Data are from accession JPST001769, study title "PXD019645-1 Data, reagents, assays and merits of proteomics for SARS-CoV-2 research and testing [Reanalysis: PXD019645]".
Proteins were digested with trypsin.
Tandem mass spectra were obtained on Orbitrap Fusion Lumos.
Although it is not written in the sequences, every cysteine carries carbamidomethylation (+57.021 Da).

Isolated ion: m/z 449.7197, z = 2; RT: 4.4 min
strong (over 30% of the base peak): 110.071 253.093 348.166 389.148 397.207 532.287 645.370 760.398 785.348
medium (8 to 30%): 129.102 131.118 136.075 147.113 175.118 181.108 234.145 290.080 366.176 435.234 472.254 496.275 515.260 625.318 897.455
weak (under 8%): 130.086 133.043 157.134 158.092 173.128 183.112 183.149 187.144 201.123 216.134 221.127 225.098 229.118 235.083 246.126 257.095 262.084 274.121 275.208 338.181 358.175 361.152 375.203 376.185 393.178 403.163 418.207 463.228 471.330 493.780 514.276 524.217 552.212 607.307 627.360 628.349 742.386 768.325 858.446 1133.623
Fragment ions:
* 147.113 = y1+
* 234.145 = y2+
* 397.207 = y3+
* 496.275 = y4+
* 625.318 = y5+
* 785.348 = y6+
* 393.178 = y6++
* 274.121 = b2+
* 403.163 = b3+
* 129.102 = y1-H2O+
* 130.086 = y1-NH3+
* 216.134 = y2-H2O+
* 607.307 = y5-H2O+
* 768.325 = y6-NH3+
* 246.126 = a2+
* 389.148 = internal CEV
* 552.212 = internal CEVY
* 133.043 = C(cam) immonium
* 136.075 = Y immonium
Peptide candidates:
- ICEVYSK	99%
Elemental formula: C39H63N9O13S; Calculated mass: 897.4266 Da; Intensity explained: 31%; Cleavages seen: 6 of 6; Order not shown by the fragments: none